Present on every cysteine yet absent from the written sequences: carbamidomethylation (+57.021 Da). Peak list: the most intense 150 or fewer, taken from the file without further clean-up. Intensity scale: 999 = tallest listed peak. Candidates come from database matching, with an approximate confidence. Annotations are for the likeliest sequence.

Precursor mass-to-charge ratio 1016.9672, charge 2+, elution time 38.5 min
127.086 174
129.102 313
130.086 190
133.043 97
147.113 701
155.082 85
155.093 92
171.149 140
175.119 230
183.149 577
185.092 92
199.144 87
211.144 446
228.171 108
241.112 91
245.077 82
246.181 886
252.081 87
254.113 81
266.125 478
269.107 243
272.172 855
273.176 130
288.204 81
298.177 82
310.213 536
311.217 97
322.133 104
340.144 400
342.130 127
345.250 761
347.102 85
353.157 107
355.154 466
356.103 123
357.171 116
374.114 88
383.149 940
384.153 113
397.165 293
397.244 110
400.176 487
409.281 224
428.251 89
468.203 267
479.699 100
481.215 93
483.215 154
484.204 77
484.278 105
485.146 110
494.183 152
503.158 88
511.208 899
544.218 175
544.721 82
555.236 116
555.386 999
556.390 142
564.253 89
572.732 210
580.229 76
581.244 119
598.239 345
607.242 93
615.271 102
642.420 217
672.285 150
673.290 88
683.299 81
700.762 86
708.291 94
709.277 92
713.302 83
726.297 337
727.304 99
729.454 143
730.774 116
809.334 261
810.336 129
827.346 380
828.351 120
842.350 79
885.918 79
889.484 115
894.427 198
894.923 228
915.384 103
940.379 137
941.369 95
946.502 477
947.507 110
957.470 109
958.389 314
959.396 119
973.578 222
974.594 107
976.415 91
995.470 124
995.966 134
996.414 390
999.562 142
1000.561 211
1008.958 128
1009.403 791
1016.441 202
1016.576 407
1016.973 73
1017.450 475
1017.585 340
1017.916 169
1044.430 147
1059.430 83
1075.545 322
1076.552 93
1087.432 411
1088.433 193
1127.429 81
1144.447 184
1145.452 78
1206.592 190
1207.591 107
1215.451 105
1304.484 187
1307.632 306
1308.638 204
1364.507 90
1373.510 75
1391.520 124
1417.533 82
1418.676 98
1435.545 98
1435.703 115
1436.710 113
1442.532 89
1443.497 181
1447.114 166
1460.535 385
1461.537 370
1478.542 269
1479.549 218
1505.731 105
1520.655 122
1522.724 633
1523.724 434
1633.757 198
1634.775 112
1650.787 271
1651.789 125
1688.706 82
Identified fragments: y1 (147.11), y2 (246.18), y3 (345.25), y5 (555.39), y6 (642.42), y7 (729.45), y8 (889.48), y9 (946.50), y10 (1075.55), y11 (1206.59), y12 (1307.63), y13 (1435.70), y14 (1522.72), y15 (1650.79), y16 2+ (894.43), b3 (383.15), b4 (511.21), b5 (598.24), b6 (726.30), b7 (827.35), b8 (958.39), b9 (1087.43), b9 2+ (544.22), b10 (1144.45), b10 2+ (572.73), b11 (1304.48), b12 (1391.52), b13 (1478.54), y1-H2O (129.10), y1-NH3 (130.09), y2-H2O (228.17), y13-NH3 (1418.68), y15-NH3 (1633.76), y16-NH3 2+ (885.92), b4-NH3 (494.18), b5-H2O (580.23), b6-H2O (708.29), b6-NH3 (709.28), b7-H2O (809.33), b8-H2O (940.38), b8-NH3 (941.37), b10-NH3 (1127.43), b12-H2O (1373.51), b13-H2O (1460.54), b13-H2O 2+ (730.77), a3 (355.15), a4 (483.22), a9 (1059.43), parent 2+ (1016.97), internal-VV-CO (171.15), internal-PI-CO (183.15), internal-SP (185.09), internal-VV (199.14), internal-PI (211.14), internal-MH-CO (241.11), internal-HQ (266.13), internal-MH (269.11), internal-SPI (298.18), internal-PIV (310.21), internal-EGC (347.10), internal-HQS (353.16), internal-MHQ (397.17), internal-SPIV (397.24), internal-PIVV (409.28), internal-HQSQ (481.22), Imm-C(cam) (133.04), internal-PIV M+1 (311.22), b3 M+1 (384.15), b9 2+ M+1 (544.72), y5 M+1 (556.39), b6 M+1 (727.30), b7-H2O M+1 (810.34), b7 M+1 (828.35), y16 2+ M+1 (894.92), y9 M+1 (947.51), b8 M+1 (959.40), y10 M+1 (1076.55), b9 M+1 (1088.43), b10 M+1 (1145.45), y11 M+1 (1207.59), y12 M+1 (1308.64), y13 M+1 (1436.71), b13-H2O M+1 (1461.54), b13 M+1 (1479.55), y14 M+1 (1523.72), y15 M+1 (1651.79)
Peptide matches:
* [Carbamyl]-AMHQSQTMEGCSSPIVVK: high
PTMs: carbamylation on the N-terminus | Molecular formula: C82H137N25O29S3 | Calculated mass: 2031.9176 Da | Precursor error: +1.1 ppm | Share of listed intensity explained: 66% | Cleavages seen: 15 of 17 | Species: Homo sapiens | Order not fixed by the main ion series: A1-M2, P14-I15

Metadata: Taxon: Homo sapiens. Recorded for this sample: clinical group: histologically normal; time: adult; material: CD4+ T cells; extract: basic reversed-phase peptide fractionation; method: basic reversed-phase fractionation, LTQ Orbitrap Elite; fraction: 01. The digesting enzyme was trypsin. Fragmentation by HCD.